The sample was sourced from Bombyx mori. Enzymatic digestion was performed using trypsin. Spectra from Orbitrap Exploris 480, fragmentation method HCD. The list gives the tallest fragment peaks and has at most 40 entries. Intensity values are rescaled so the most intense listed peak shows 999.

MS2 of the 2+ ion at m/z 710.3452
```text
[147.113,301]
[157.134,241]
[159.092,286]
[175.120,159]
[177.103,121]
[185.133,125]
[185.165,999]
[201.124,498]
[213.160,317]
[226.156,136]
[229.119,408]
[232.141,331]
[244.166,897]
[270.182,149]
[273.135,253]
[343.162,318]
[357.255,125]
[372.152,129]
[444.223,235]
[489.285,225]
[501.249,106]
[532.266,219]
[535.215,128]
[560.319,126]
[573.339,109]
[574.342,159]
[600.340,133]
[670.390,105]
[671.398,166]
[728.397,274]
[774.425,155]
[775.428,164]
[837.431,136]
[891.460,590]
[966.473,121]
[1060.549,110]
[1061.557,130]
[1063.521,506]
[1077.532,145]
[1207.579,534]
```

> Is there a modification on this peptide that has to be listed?
No, none.

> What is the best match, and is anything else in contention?
LDNWYQNELPK 90%

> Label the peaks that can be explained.
244.17 → y2
891.46 → y7
201.12 → a2
229.12 → b2
343.16 → b3
147.11 → y1
159.09 → imm. W
728.40 → y6
1077.53 → y8
226.16 → y2-H2O
600.34 → y5
372.15 → int QNE
535.22 → int YQNE

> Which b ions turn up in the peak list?
b2 and b3.